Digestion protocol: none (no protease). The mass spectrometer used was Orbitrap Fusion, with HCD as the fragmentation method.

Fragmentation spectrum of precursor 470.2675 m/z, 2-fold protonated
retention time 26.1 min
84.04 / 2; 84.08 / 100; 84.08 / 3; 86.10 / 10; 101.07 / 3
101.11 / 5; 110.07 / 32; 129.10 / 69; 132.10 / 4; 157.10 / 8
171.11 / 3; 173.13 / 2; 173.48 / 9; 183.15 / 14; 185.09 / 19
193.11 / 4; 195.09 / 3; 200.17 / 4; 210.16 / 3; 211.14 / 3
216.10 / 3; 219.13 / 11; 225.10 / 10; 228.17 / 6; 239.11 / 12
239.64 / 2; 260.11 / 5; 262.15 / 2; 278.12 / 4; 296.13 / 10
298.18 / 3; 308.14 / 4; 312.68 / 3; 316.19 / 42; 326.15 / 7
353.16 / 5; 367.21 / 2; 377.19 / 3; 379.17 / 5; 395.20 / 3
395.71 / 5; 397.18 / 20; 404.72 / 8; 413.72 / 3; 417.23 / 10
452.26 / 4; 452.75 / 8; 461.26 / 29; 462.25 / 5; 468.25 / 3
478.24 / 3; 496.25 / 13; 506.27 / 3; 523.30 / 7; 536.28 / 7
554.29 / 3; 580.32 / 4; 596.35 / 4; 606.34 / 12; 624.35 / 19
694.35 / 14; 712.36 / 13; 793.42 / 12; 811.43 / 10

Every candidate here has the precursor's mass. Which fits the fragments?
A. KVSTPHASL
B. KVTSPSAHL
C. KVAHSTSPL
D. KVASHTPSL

Candidate D.

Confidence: 99%
Ion assignments:
84.08: immonium K-NH3
86.10: immonium L/I
101.11: a1
110.07: immonium H
132.10: y1
157.10: internal-PS-CO
171.11: internal-VA
185.09: internal-PS
200.17: a2
210.16: b2-H2O
211.14: b2-NH3
219.13: y2
225.10: internal-SH
228.17: b2
239.11: internal-HT
262.15: b5++
278.12: internal-ASH-H2O
296.13: internal-ASH
298.18: y3-H2O
308.14: internal-SHT-H2O
312.68: b6++
316.19: y3
326.15: internal-SHT
395.20: internal-VASH
395.71: b8-H2O++
397.18: internal-ASHT
404.72: b8++
417.23: y4
461.26: precursor-H2O++
506.27: b5-NH3
523.30: b5
536.28: y5-H2O
554.29: y5
596.35: a6
606.34: b6-H2O
624.35: b6
694.35: y7-H2O
712.36: y7
793.42: y8-H2O
811.43: y8